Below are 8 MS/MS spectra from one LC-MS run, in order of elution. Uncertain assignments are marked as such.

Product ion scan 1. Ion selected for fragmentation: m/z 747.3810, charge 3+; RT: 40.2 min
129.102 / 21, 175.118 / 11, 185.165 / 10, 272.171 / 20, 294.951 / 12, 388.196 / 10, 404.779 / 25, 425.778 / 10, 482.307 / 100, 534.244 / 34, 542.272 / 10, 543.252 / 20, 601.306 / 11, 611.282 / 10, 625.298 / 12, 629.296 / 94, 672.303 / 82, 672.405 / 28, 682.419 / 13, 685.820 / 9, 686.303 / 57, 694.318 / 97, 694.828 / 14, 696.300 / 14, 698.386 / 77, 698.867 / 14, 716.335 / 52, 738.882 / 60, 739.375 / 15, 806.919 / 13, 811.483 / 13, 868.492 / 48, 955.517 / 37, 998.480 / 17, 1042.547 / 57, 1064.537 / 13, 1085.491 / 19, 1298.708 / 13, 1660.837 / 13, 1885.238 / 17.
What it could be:
* [+43.0058]-LGSSPGSPGSQSLSSGETVPIPR (fairly high, 90%)
Peak identities:
129.102 / 21 <a1>, 175.118 / 11 <y1>, 185.165 / 10 <?>, 272.171 / 20 <y2>, 294.951 / 12 <?>, 388.196 / 10 <?>, 404.779 / 25 <?>, 425.778 / 10 <?>, 482.307 / 100 <y4>, 534.244 / 34 <?>, 542.272 / 10 <?>, 543.252 / 20 <?>, 601.306 / 11 <?>, 611.282 / 10 <b7-H2O>, 625.298 / 12 <?>, 629.296 / 94 <b7>, 672.303 / 82 <?>, 672.405 / 28 <?>, 682.419 / 13 <y6>, 685.820 / 9 <?>, 686.303 / 57 <?>, 694.318 / 97 <?>, 694.828 / 14 <?>, 696.300 / 14 <?>, 698.386 / 77 <?>, 698.867 / 14 <?>, 716.335 / 52 <?>, 738.882 / 60 <?>, 739.375 / 15 <?>, 806.919 / 13 <?>, 811.483 / 13 <y7>, 868.492 / 48 <y8>, 955.517 / 37 <y9>, 998.480 / 17 <?>, 1042.547 / 57 <y10>, 1064.537 / 13 <?>, 1085.491 / 19 <b12>, 1298.708 / 13 <?>, 1660.837 / 13 <?>, 1885.238 / 17 <?>.

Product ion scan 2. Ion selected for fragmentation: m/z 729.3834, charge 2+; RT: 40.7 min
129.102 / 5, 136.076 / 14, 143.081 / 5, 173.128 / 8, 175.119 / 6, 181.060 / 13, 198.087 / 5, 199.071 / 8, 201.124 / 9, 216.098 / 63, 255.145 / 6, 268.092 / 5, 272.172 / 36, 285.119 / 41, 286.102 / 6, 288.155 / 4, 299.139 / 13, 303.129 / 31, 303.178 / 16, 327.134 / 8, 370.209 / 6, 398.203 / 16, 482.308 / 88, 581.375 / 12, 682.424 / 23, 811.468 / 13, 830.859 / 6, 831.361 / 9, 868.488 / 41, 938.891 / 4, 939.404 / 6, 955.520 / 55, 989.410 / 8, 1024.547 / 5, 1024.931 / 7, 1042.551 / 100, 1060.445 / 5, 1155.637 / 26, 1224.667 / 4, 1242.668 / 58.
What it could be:
* SQSLSSGETVPIPR (high, 99%)
Peak identities:
129.102 / 5 <?>, 136.076 / 14 <?>, 143.081 / 5 <?>, 173.128 / 8 <int. SL-CO>, 175.119 / 6 <y1>, 181.060 / 13 <?>, 198.087 / 5 <b2-H2O>, 199.071 / 8 <b2-NH3>, 201.124 / 9 <int. SL>, 216.098 / 63 <b2>, 255.145 / 6 <y2-NH3>, 268.092 / 5 <?>, 272.172 / 36 <y2>, 285.119 / 41 <b3-H2O>, 286.102 / 6 <b3-NH3>, 288.155 / 4 <int. SLS>, 299.139 / 13 <?>, 303.129 / 31 <b3>, 303.178 / 16 <?>, 327.134 / 8 <?>, 370.209 / 6 <?>, 398.203 / 16 <b4-H2O>, 482.308 / 88 <y4>, 581.375 / 12 <y5>, 682.424 / 23 <y6>, 811.468 / 13 <y7>, 830.859 / 6 <?>, 831.361 / 9 <?>, 868.488 / 41 <y8>, 938.891 / 4 <?>, 939.404 / 6 <?>, 955.520 / 55 <y9>, 989.410 / 8 <?>, 1024.547 / 5 <y10-H2O>, 1024.931 / 7 <?>, 1042.551 / 100 <y10>, 1060.445 / 5 <?>, 1155.637 / 26 <y11>, 1224.667 / 4 <y12-H2O>, 1242.668 / 58 <y12>.

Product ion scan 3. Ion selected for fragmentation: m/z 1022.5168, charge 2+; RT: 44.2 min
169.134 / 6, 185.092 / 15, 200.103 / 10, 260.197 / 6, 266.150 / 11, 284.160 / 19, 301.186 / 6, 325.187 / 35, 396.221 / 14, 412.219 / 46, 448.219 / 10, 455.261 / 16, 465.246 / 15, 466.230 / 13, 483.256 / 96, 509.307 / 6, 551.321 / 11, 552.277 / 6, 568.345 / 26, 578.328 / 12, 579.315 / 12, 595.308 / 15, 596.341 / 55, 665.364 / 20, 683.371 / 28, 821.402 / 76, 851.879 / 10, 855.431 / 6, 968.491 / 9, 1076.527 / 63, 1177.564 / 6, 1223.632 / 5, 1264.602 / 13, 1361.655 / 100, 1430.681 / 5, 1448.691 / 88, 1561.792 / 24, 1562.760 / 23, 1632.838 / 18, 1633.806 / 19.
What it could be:
* SPVQAISPSTPSAPEGYDLK (high, 99%)
Peak identities:
169.134 / 6 <?>, 185.092 / 15 <b2>, 200.103 / 10 <int. QA>, 260.197 / 6 <y2>, 266.150 / 11 <b3-H2O>, 284.160 / 19 <b3>, 301.186 / 6 <?>, 325.187 / 35 <int. PVQ>, 396.221 / 14 <int. PVQA>, 412.219 / 46 <b4>, 448.219 / 10 <?>, 455.261 / 16 <a5>, 465.246 / 15 <b5-H2O>, 466.230 / 13 <b5-NH3>, 483.256 / 96 <b5>, 509.307 / 6 <int. PVQAI>, 551.321 / 11 <?>, 552.277 / 6 <?>, 568.345 / 26 <a6>, 578.328 / 12 <b6-H2O>, 579.315 / 12 <b6-NH3>, 595.308 / 15 <y5>, 596.341 / 55 <b6>, 665.364 / 20 <b7-H2O>, 683.371 / 28 <b7>, 821.402 / 76 <y7>, 851.879 / 10 <?>, 855.431 / 6 <?>, 968.491 / 9 <?>, 1076.527 / 63 <y10>, 1177.564 / 6 <y11>, 1223.632 / 5 <b13>, 1264.602 / 13 <y12>, 1361.655 / 100 <y13>, 1430.681 / 5 <y14-H2O>, 1448.691 / 88 <y14>, 1561.792 / 24 <?>, 1562.760 / 23 <?>, 1632.838 / 18 <?>, 1633.806 / 19 <?>.

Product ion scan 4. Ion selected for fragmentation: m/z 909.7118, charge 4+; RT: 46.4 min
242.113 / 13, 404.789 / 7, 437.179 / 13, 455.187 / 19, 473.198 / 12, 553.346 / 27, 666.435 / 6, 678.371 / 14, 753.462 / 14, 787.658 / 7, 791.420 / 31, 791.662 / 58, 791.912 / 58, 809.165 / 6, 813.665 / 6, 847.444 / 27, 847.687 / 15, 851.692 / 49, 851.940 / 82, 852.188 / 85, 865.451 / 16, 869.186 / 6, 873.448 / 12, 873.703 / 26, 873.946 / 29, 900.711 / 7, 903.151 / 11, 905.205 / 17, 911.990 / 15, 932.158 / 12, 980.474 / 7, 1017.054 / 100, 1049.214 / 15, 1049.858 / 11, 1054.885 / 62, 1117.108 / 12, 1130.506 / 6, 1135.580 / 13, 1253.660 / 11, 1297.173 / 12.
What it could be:
* GSSPGSPGSQSLSSGETVPIPRPGPAQGDGHSLPPIAR selected as M+1 (low, 60%)
Peak identities:
242.113 / 13 <int. SPG>, 404.789 / 7 <?>, 437.179 / 13 <?>, 455.187 / 19 <b6-H2O>, 473.198 / 12 <b6>, 553.346 / 27 <y5>, 666.435 / 6 <y6>, 678.371 / 14 <y20+++>, 753.462 / 14 <y7>, 787.658 / 7 <?>, 791.420 / 31 <?>, 791.662 / 58 <?>, 791.912 / 58 <?>, 809.165 / 6 <?>, 813.665 / 6 <?>, 847.444 / 27 <?>, 847.687 / 15 <?>, 851.692 / 49 <y35++++>, 851.940 / 82 <y35++++ iso1>, 852.188 / 85 <y35++++ iso2>, 865.451 / 16 <?>, 869.186 / 6 <?>, 873.448 / 12 <y36++++>, 873.703 / 26 <y36++++ iso1>, 873.946 / 29 <?>, 900.711 / 7 <?>, 903.151 / 11 <?>, 905.205 / 17 <precursor-NH3++++>, 911.990 / 15 <y18++>, 932.158 / 12 <?>, 980.474 / 7 <?>, 1017.054 / 100 <y20++>, 1049.214 / 15 <?>, 1049.858 / 11 <?>, 1054.885 / 62 <y32+++>, 1117.108 / 12 <y22++>, 1130.506 / 6 <?>, 1135.580 / 13 <?>, 1253.660 / 11 <y25++>, 1297.173 / 12 <y26++>.

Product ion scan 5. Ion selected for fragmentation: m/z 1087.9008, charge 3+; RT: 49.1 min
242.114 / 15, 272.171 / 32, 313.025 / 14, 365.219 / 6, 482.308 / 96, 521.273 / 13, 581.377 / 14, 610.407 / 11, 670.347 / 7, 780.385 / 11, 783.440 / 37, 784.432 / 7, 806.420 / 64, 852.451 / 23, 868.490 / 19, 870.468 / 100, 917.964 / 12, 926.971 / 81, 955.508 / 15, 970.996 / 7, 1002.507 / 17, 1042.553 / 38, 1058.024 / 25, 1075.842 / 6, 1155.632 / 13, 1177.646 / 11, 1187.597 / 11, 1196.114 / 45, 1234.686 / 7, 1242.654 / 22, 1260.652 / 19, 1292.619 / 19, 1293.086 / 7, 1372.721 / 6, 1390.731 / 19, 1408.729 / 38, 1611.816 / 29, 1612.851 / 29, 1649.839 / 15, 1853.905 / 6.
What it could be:
* KGPSASAALSPPLGSSPGSPGSQSLSSGETVPIPR selected as M+1 (fairly high, 90%)
Peak identities:
242.114 / 15 <int. GPS>, 272.171 / 32 <y2>, 313.025 / 14 <?>, 365.219 / 6 <int. PPLG>, 482.308 / 96 <y4>, 521.273 / 13 <?>, 581.377 / 14 <y5>, 610.407 / 11 <?>, 670.347 / 7 <b8>, 780.385 / 11 <?>, 783.440 / 37 <b9>, 784.432 / 7 <?>, 806.420 / 64 <y16++>, 852.451 / 23 <b10-H2O>, 868.490 / 19 <y8>, 870.468 / 100 <b10>, 917.964 / 12 <y19-H2O++>, 926.971 / 81 <y19++>, 955.508 / 15 <y9>, 970.996 / 7 <?>, 1002.507 / 17 <?>, 1042.553 / 38 <y10>, 1058.024 / 25 <?>, 1075.842 / 6 <?>, 1155.632 / 13 <y11>, 1177.646 / 11 <b13>, 1187.597 / 11 <y25-NH3++>, 1196.114 / 45 <y25++>, 1234.686 / 7 <b14>, 1242.654 / 22 <y12>, 1260.652 / 19 <?>, 1292.619 / 19 <?>, 1293.086 / 7 <?>, 1372.721 / 6 <?>, 1390.731 / 19 <b16-H2O>, 1408.729 / 38 <b16>, 1611.816 / 29 <y16>, 1612.851 / 29 <?>, 1649.839 / 15 <b19>, 1853.905 / 6 <?>.

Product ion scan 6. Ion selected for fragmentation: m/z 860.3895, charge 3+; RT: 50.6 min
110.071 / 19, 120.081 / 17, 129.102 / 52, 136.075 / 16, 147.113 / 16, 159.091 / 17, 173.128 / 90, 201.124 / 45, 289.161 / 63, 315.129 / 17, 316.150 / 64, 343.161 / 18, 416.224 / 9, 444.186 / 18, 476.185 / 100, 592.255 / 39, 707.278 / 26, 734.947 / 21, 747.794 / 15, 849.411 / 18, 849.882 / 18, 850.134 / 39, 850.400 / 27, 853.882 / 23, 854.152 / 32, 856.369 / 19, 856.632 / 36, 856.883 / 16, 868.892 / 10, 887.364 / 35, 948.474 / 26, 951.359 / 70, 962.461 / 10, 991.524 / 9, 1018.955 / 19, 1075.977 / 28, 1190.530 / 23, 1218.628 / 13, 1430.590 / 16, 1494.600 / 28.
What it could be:
* SIDLNWDLKPASSSNPM[+15.9949]DGMDNR (fairly high, 90%)
Peak identities:
110.071 / 19 <?>, 120.081 / 17 <?>, 129.102 / 52 <?>, 136.075 / 16 <?>, 147.113 / 16 <?>, 159.091 / 17 <immonium W>, 173.128 / 90 <a2>, 201.124 / 45 <b2>, 289.161 / 63 <y2>, 315.129 / 17 <?>, 316.150 / 64 <b3>, 343.161 / 18 <int. DLN>, 416.224 / 9 <?>, 444.186 / 18 <y8-CH4SO++>, 476.185 / 100 <y8++>, 592.255 / 39 <y5>, 707.278 / 26 <y6>, 734.947 / 21 <?>, 747.794 / 15 <y14++>, 849.411 / 18 <?>, 849.882 / 18 <?>, 850.134 / 39 <?>, 850.400 / 27 <?>, 853.882 / 23 <?>, 854.152 / 32 <?>, 856.369 / 19 <?>, 856.632 / 36 <?>, 856.883 / 16 <?>, 868.892 / 10 <?>, 887.364 / 35 <y8-CH4SO>, 948.474 / 26 <?>, 951.359 / 70 <y8>, 962.461 / 10 <?>, 991.524 / 9 <?>, 1018.955 / 19 <y18++>, 1075.977 / 28 <y19++>, 1190.530 / 23 <?>, 1218.628 / 13 <?>, 1430.590 / 16 <y14-CH4SO>, 1494.600 / 28 <y14>.

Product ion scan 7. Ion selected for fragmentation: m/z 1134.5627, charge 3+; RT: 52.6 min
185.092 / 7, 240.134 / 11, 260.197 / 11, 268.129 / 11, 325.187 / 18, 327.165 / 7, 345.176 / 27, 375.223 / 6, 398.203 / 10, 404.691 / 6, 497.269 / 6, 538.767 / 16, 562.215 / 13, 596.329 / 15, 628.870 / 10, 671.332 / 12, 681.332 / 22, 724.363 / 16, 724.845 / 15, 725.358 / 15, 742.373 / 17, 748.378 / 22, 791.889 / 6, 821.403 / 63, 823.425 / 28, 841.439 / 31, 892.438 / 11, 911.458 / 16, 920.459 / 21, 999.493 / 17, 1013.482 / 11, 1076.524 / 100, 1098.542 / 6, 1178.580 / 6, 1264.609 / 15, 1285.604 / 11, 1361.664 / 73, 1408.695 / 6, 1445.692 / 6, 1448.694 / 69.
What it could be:
* GSLSPGTAAVGGSSLDSPVQAISPSTPSAPEGYDLK selected as M+1 (fairly high, 90%)
Peak identities:
185.092 / 7 <int. SP>, 240.134 / 11 <b3-H2O>, 260.197 / 11 <y2>, 268.129 / 11 <?>, 325.187 / 18 <int. PVQ>, 327.165 / 7 <b4-H2O>, 345.176 / 27 <b4>, 375.223 / 6 <y3>, 398.203 / 10 <int. PGTAA>, 404.691 / 6 <?>, 497.269 / 6 <int. PGTAAV>, 538.767 / 16 <y10++>, 562.215 / 13 <int. PEGYD>, 596.329 / 15 <?>, 628.870 / 10 <?>, 671.332 / 12 <b8>, 681.332 / 22 <y13++>, 724.363 / 16 <?>, 724.845 / 15 <y14++>, 725.358 / 15 <?>, 742.373 / 17 <b9>, 748.378 / 22 <?>, 791.889 / 6 <?>, 821.403 / 63 <y7>, 823.425 / 28 <b10-H2O>, 841.439 / 31 <b10>, 892.438 / 11 <y8>, 911.458 / 16 <?>, 920.459 / 21 <?>, 999.493 / 17 <?>, 1013.482 / 11 <?>, 1076.524 / 100 <y10>, 1098.542 / 6 <?>, 1178.580 / 6 <?>, 1264.609 / 15 <y12>, 1285.604 / 11 <?>, 1361.664 / 73 <y13>, 1408.695 / 6 <?>, 1445.692 / 6 <?>, 1448.694 / 69 <y14>.

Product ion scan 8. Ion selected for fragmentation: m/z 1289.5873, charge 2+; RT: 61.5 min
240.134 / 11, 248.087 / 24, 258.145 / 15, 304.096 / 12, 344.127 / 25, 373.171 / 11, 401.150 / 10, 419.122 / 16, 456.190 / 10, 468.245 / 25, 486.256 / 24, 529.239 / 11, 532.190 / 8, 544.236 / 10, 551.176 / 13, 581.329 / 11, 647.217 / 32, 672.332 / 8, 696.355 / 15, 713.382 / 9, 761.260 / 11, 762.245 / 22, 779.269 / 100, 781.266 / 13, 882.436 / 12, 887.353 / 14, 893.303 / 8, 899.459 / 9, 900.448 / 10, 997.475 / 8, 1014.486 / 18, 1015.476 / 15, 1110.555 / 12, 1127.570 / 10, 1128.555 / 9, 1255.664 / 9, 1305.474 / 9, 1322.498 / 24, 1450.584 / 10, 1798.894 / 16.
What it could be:
* LGSIDLNWDLKPASSSNPMDGMDN selected as M+1 (fairly high, 90%)
Peak identities:
240.134 / 11 <b3-H2O>, 248.087 / 24 <y2>, 258.145 / 15 <b3>, 304.096 / 12 <int. MDG>, 344.127 / 25 <int. PMD>, 373.171 / 11 <int. GSID>, 401.150 / 10 <int. PMDG>, 419.122 / 16 <y4-NH3>, 456.190 / 10 <?>, 468.245 / 25 <b5-H2O>, 486.256 / 24 <b5>, 529.239 / 11 <int. DLNW>, 532.190 / 8 <int. PMDGM>, 544.236 / 10 <int. PASSSN>, 551.176 / 13 <y5>, 581.329 / 11 <b6-H2O>, 647.217 / 32 <int. PMDGMD>, 672.332 / 8 <?>, 696.355 / 15 <b7-NH3>, 713.382 / 9 <b7>, 761.260 / 11 <y7-H2O>, 762.245 / 22 <y7-NH3>, 779.269 / 100 <y7>, 781.266 / 13 <?>, 882.436 / 12 <b8-NH3>, 887.353 / 14 <?>, 893.303 / 8 <y8>, 899.459 / 9 <b8>, 900.448 / 10 <?>, 997.475 / 8 <?>, 1014.486 / 18 <b9>, 1015.476 / 15 <?>, 1110.555 / 12 <b10-NH3>, 1127.570 / 10 <b10>, 1128.555 / 9 <?>, 1255.664 / 9 <b11>, 1305.474 / 9 <y13-NH3>, 1322.498 / 24 <y13>, 1450.584 / 10 <y14>, 1798.894 / 16 <b17>.

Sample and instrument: In terms of species, the sample is from Homo sapiens. Acquired with HCD fragmentation.